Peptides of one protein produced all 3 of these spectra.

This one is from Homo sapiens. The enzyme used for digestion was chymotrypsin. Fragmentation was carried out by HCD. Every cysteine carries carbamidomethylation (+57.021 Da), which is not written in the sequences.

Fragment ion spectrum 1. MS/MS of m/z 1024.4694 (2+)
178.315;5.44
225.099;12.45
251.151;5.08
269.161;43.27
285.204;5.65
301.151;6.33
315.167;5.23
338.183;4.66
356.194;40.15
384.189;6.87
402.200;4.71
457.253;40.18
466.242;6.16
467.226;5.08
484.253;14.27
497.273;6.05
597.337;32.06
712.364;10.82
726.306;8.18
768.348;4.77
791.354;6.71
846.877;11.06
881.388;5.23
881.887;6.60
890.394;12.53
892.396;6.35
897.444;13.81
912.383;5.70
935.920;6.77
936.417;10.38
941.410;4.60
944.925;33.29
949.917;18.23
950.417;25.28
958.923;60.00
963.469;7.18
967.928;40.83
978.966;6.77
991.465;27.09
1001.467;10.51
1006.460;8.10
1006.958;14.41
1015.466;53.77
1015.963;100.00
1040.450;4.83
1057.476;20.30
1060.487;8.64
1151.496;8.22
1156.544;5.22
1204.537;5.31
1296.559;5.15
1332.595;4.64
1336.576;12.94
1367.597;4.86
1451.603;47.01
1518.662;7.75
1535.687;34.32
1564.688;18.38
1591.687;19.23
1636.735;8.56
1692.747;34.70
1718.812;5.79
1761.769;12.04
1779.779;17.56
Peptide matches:
* RKGN[+0.9840]CSSTVCGQDLQSHL [0.98]
Fragment matches: 225.10 is internal SH, 251.15 is y2-H2O, 269.16 is y2, 285.20 is b2, 301.15 is internal KGN[+0.9840], 338.18 is y3-H2O, 356.19 is y3, 457.25 is b4, 466.24 is y4-H2O, 467.23 is y4-NH3, 484.25 is y4, 597.34 is y5, 712.36 is y6, 726.31 is b13²⁺, 791.35 is b7, 846.88 is b15²⁺, 881.39 is b16-H2O²⁺, 881.89 is b16-NH3²⁺, 890.39 is b16²⁺, 892.40 is b8, 897.44 is y8, 949.92 is b17-H2O²⁺, 950.42 is b17-NH3²⁺, 958.92 is b17²⁺, 963.47 is a9, 991.47 is b9, 1015.47 is precursor-H2O²⁺, 1015.96 is precursor-NH3²⁺, 1040.45 is y9-NH3, 1057.48 is y9, 1151.50 is b10, 1156.54 is y10, 1336.58 is b12, 1451.60 is b13, 1564.69 is b14, 1591.69 is y14, 1692.75 is b15, 1761.77 is b16-H2O, 1779.78 is b16

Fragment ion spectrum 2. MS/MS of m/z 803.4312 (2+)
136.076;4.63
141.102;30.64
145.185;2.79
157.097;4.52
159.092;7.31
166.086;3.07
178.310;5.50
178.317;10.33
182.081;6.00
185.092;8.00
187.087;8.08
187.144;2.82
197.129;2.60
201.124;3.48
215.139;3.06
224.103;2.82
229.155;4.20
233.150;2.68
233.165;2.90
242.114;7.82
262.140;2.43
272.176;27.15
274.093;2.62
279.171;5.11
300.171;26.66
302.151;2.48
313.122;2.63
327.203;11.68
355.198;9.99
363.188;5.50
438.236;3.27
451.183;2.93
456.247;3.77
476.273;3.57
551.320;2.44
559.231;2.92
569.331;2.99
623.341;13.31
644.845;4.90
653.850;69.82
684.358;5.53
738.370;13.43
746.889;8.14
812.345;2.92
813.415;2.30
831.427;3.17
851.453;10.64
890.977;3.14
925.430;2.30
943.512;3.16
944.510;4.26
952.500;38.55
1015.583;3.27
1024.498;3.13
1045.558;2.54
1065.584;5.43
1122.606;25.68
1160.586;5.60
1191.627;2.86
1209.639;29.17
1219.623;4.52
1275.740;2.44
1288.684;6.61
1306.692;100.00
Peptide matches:
* IWPSGITIDFLTDK [0.99]
Fragment matches: 157.10 is internal PS-CO, 159.09 is immonium W, 185.09 is internal PS, 187.14 is internal IT-CO, 197.13 is internal IT-H2O, 215.14 is internal IT, 224.10 is internal PSG-H2O, 242.11 is internal PSG, 262.14 is y2, 272.18 is a2, 300.17 is b2, 355.20 is internal PSGI, 363.19 is y3, 456.25 is internal PSGIT, 476.27 is y4, 569.33 is internal PSGITI, 623.34 is y5, 644.85 is y12-H2O²⁺, 653.85 is y12²⁺, 738.37 is y6, 746.89 is y13²⁺, 851.45 is y7, 952.50 is y8, 1065.58 is y9, 1122.61 is y10, 1191.63 is y11-H2O, 1209.64 is y11, 1288.68 is y12-H2O, 1306.69 is y12

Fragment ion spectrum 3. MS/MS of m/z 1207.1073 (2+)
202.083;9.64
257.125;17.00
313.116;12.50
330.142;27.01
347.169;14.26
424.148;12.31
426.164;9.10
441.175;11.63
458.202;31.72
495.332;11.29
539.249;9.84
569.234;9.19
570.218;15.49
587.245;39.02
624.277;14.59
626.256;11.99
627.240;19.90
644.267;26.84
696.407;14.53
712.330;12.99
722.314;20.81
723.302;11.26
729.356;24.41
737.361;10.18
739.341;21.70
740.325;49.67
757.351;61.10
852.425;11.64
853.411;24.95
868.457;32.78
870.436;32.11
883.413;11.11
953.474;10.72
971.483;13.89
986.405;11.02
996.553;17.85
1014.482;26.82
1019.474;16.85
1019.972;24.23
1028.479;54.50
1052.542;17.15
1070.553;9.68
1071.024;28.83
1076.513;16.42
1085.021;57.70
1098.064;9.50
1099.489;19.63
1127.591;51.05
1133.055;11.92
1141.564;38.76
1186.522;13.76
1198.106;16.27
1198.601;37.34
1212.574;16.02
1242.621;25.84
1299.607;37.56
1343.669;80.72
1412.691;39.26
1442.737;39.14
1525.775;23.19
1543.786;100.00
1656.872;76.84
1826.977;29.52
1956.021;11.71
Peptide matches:
* SNQQEGIITVTDMKGN[+0.9840]NSHILL [0.95]
Fragment matches: 202.08 is b2, 257.13 is internal QQ, 313.12 is b3-NH3, 330.14 is b3, 441.18 is b4-NH3, 458.20 is b4, 495.33 is y4, 569.23 is b5-H2O, 570.22 is b5-NH3, 587.25 is b5, 626.26 is b6-H2O, 627.24 is b6-NH3, 644.27 is b6, 696.41 is y6, 729.36 is a7, 739.34 is b7-H2O, 740.33 is b7-NH3, 757.35 is b7, 852.43 is b8-H2O, 853.41 is b8-NH3, 868.46 is y8, 870.44 is b8, 953.47 is b9-H2O, 971.48 is b9, 996.55 is y9, 1019.47 is b19-H2O²⁺, 1019.97 is b19-NH3²⁺, 1028.48 is b19²⁺, 1052.54 is b10-H2O, 1070.55 is b10, 1076.51 is b20-NH3²⁺, 1085.02 is b20²⁺, 1098.06 is y20-NH3²⁺, 1127.59 is y10, 1133.06 is b21-NH3²⁺, 1141.56 is b21²⁺, 1198.11 is precursor-H2O²⁺, 1198.60 is precursor-NH3²⁺, 1242.62 is y11, 1343.67 is y12, 1442.74 is y13, 1525.78 is y14-H2O, 1543.79 is y14, 1656.87 is y15, 1826.98 is y17, 1956.02 is y18

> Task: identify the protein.
Pro-epidermal growth factor (EGF, P01133).

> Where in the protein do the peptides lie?
SNQQEGIITVTDMKGNNSHILL (133-154), RKGNCSSTVCGQDLQSHL (321-338), IWPSGITIDFLTDK (642-655).

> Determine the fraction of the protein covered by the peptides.
54 of the 1207 residues, or 4%.